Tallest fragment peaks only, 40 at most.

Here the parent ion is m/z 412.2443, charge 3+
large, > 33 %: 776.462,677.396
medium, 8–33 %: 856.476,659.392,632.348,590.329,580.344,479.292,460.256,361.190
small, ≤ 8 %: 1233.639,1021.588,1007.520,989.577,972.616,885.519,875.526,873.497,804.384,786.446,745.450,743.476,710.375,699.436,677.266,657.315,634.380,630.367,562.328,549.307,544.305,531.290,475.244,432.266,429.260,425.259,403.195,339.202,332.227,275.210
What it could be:
#1 MVIITTKSVSR (60%)
Observed mass: 1233.711 Da
Labelled peaks: 339.202 -> y6(2+); 659.392 -> b6; 677.396 -> y6
Looks chimeric with: FVNVVPTFGKK/3 at m/z 412.57, with 275.210 -> y2; 332.227 -> y3; 361.190 -> b3; 460.256 -> b4; 580.344 -> y5; 776.462 -> y7; 989.577 -> y9

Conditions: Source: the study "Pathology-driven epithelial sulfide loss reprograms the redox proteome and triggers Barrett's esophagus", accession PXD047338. Organism(s): Homo sapiens. Sample conditions: material: esophageal biopsy. Proteins were digested with trypsin. Spectrometer: timsTOF Pro 2.